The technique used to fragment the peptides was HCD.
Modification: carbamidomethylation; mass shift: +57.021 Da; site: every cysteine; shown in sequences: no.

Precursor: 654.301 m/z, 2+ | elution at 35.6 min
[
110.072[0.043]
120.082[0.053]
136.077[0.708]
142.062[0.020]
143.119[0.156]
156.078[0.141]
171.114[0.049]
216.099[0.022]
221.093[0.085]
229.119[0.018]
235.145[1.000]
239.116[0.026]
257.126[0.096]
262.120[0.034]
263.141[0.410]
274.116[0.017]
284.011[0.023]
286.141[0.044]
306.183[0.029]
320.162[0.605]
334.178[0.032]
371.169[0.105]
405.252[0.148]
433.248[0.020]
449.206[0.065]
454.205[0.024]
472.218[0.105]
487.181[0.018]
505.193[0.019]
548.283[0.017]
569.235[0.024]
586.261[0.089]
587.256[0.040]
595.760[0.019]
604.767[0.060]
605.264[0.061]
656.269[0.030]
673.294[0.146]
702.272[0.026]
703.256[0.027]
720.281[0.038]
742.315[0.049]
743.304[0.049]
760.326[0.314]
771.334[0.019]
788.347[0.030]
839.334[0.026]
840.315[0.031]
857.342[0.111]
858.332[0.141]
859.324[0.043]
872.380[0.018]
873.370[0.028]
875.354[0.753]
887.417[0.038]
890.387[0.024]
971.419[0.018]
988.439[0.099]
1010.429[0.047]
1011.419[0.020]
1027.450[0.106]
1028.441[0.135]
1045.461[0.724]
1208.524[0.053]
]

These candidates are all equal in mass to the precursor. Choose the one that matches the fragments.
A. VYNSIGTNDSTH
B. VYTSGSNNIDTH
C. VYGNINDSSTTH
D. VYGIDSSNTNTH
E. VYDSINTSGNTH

VYGIDSSNTNTH, candidate D. In terms of matched b and y ions, the counts are 6 for A, 6 for B, 8 for C, 15 for D and 7 for E.

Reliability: almost certain
Annotated peaks:
imm. H	110.072
imm. Y	136.077
internal GI-CO	143.119
y1	156.078
internal GI	171.114
internal NT	216.099
internal YG	221.093
internal ID	229.119
a2	235.145
y2-H2O	239.116
y2	257.126
b2	263.141
internal GID	286.141
b3	320.162
internal YGI	334.178
y3	371.169
a4	405.252
b4	433.248
internal YGID	449.206
y4-H2O	454.205
y4	472.218
y5-NH3	569.235
y5	586.261
y11-H2O²⁺	595.760
y11²⁺	604.767
y11²⁺ iso1	605.264
y6-NH3	656.269
y6	673.294
y7-H2O	742.315
y7-NH3	743.304
y7	760.326
y8-H2O	857.342
y8-NH3	858.332
y8	875.354
y9-NH3	971.419
y9	988.439
y10-H2O	1027.450
y10-NH3	1028.441
y10	1045.461
y11	1208.524